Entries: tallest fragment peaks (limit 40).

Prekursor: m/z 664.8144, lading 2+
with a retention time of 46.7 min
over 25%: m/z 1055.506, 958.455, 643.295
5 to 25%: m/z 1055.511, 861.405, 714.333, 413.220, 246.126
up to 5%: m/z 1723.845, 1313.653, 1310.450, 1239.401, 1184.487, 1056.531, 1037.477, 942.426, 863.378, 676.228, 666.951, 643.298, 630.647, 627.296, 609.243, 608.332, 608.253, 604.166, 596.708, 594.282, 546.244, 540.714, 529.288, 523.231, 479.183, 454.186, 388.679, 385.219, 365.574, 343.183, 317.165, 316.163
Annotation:
546.244,y4
643.298,y5
714.333,y6
861.405,y7
958.455,y8
1055.511,y9
246.126,a2
343.183,a3
316.163,internal PFA
413.220,internal PPFA
First choice: C(+57.02)IPPFAPPNC(+57.02)R
Reliability: 0.99
Elemental formula: C58H89N17O15S2 | Theoretical neutral mass: 1327.6165 Da | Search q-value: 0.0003 | Order not shown by the fragments: C1-I2, P8-R11

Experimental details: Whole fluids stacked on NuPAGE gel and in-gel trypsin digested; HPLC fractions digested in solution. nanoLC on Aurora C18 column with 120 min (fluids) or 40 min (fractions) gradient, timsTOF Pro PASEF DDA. Digestion was done with trypsin. Note that the instrument was timsTOF Pro.